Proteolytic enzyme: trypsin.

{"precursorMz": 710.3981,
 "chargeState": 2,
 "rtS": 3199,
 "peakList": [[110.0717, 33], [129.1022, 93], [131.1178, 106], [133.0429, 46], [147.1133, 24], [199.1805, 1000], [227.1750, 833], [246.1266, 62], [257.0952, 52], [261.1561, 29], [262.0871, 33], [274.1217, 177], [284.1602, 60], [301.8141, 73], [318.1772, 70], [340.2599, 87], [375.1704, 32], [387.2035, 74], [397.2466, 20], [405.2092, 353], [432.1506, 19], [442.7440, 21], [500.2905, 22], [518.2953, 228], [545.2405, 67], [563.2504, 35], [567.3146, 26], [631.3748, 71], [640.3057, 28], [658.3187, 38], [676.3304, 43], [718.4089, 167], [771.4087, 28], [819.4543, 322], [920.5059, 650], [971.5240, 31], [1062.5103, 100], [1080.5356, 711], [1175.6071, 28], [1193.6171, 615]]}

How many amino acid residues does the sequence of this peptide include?
13 amino acid residues.

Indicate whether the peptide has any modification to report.
Yes, the peptide bears carbamidomethylation on C4.

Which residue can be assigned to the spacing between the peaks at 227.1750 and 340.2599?
The peaks are 113.0849 apart, matching leucine or isoleucine (L/I) with residue mass 113.0841.

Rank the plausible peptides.
IIIC[+57.0215]TTSIISGNK
Confidence in the match: 99%
Next best: n/a

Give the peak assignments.
- y1-18, 129.1022
- immonium C(cam), 133.0429
- y1, 147.1133
- a2, 199.1805
- b2, 227.1750
- internal-IC[+57.0215]-28, 246.1266
- y2, 261.1561
- internal-C[+57.0215]T, 262.0871
- internal-IC[+57.0215], 274.1217
- y3, 318.1772
- b3, 340.2599
- internal-IC[+57.0215]T, 375.1704
- internal-IIC[+57.0215], 387.2035
- y4, 405.2092
- b4, 500.2905
- y5, 518.2953
- y6, 631.3748
- y7, 718.4089
- b7-18, 771.4087
- y8, 819.4543
- y9, 920.5059
- y10, 1080.5356
- y11-18, 1175.6071
- y11, 1193.6171